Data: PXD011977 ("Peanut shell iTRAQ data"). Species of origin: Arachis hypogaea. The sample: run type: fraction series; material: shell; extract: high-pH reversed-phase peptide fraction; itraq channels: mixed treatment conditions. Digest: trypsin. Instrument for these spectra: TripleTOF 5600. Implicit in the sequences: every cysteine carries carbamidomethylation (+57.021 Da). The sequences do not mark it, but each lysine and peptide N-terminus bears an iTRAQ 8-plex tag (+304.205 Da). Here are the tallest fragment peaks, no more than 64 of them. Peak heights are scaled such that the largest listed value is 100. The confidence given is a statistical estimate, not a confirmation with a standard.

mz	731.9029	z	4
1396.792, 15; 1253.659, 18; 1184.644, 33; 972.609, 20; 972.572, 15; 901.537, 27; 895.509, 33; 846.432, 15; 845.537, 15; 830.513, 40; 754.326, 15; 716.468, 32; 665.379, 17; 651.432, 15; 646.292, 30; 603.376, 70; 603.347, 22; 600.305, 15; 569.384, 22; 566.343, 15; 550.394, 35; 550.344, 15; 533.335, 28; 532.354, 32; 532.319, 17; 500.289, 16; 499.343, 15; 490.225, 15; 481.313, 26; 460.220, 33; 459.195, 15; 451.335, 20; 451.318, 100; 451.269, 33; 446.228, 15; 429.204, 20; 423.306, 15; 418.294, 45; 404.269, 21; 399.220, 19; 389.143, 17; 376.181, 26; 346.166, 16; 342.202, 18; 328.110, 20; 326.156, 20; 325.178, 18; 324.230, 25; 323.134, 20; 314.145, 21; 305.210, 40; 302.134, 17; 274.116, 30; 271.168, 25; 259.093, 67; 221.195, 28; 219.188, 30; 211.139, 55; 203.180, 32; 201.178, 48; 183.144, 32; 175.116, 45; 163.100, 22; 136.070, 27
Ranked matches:
1. INAINAATEAACLILSVDETVK, 90%
Chemical formula: C113[13C]14H218N32[15N]2O41S; Monoisotopic mass: 2923.6150 Da; Intensity explained: 30%; Cleavages seen: 10 of 21; Order not fixed by the main ion series: N2-A3, T8-V17, D18-E19
Identified fragments: {"451.318": "y1", "603.376": "b3", "418.294": "b1", "305.210": "tag ion", "830.513": "b5", "550.394": "y2", "895.509": "y5", "1184.644": "b9-H2O", "716.468": "b4", "901.537": "b6", "302.134": "int ATE", "500.289": "int CLIL", "972.572": "b7", "651.432": "y3"}